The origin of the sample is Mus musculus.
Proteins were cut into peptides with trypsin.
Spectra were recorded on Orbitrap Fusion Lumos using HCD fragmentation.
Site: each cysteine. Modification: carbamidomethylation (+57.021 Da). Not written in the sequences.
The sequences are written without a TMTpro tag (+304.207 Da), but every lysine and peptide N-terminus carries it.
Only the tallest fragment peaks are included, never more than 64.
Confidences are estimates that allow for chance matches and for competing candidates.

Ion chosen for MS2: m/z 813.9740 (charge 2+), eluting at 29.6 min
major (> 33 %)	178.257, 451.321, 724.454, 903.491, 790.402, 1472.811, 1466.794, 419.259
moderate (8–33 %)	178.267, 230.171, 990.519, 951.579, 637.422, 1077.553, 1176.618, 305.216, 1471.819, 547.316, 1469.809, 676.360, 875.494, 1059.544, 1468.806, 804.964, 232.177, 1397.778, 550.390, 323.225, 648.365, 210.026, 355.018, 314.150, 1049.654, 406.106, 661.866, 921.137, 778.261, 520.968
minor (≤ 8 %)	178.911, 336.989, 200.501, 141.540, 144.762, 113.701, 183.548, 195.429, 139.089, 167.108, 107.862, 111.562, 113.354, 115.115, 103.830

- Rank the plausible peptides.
  * NQENISSVK, 99%

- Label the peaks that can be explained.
  451.32 = y(1)+, 550.39 = y(2)+, 637.42 = y(3)+, 724.45 = y(4)+, 951.58 = y(6)+, 419.26 = b(1)+, 547.32 = b(2)+, 676.36 = b(3)+, 790.40 = b(4)+, 903.49 = b(5)+, 990.52 = b(6)+, 1077.55 = b(7)+, 1176.62 = b(8)+, 1059.54 = b(7)-H2O+, 648.37 = a(3)+, 875.49 = a(5)+, 804.96 = parent-H2O++, 305.22 = intact tag

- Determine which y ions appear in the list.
  y1, y2, y3, y4 and y6.

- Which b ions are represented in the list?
  b1, b2, b3, b4, b5, b6, b7 and b8.